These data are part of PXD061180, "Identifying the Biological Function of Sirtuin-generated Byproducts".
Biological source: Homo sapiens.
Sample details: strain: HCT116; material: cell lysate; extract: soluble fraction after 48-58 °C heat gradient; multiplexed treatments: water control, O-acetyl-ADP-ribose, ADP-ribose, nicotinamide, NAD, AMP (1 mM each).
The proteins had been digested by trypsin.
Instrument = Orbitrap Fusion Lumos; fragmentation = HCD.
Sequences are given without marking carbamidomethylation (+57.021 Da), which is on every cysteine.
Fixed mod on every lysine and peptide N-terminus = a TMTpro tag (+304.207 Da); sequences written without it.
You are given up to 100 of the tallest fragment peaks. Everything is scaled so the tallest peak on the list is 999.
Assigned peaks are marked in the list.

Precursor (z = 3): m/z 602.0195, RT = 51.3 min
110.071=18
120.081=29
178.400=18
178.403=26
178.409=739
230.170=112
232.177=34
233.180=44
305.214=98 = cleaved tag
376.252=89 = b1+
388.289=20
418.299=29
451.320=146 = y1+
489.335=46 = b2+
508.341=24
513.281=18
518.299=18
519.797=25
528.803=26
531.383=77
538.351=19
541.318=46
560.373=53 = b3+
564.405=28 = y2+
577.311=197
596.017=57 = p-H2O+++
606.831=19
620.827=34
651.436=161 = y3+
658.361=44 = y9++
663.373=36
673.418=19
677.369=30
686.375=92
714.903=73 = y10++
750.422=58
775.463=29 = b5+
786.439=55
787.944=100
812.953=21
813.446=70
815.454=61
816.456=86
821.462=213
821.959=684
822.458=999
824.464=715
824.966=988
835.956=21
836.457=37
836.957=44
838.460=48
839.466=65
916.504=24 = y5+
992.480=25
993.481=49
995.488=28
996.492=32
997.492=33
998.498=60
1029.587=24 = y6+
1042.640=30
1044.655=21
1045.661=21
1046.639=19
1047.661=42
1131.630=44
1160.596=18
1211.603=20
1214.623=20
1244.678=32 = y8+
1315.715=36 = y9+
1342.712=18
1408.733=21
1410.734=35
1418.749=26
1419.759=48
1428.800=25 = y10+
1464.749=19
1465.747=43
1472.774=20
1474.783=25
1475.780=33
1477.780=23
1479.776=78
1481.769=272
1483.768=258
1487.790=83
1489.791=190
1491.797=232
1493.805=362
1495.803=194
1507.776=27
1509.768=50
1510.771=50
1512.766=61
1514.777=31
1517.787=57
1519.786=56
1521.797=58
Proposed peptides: {"ALASQLQDSLK and a sodium ion in place of a proton (+21.982 Da), position not fixed by the fragments": "tentative"}
Neutral mass: 1803.037 Da